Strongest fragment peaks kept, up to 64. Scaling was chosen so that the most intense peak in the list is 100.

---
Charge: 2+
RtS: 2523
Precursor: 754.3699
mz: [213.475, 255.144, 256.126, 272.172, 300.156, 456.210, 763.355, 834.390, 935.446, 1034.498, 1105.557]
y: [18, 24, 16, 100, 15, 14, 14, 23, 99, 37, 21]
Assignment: SSVEAVTAEDSVSAR
Reliability: fairly high, 90%
Modified residues: none
Chemical formula: C60H102N18O27
Calculated monoisotopic mass: 1506.7162 Da
Mass error: +6.0 ppm
Explained intensity: 63%
Bonds covered: 5 of 14
Protein match: ABC transporter substrate-binding protein (PWF71_17410, A0AAJ5VBA7)
Order not shown by the fragments: S1-E4, E9-R15
Fragment matches:
763.355 → y7
834.390 → y8
935.446 → y9
1034.498 → y10
1105.557 → y11
256.126 → b3-H2O
456.210 → b5-H2O
300.156 → VEA internal

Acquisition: The sample was prepared from Microbacterium sp. Conditions of this sample: strain: Viu2A. Proteins were proteolysed with trypsin. Measured on Q Exactive HF.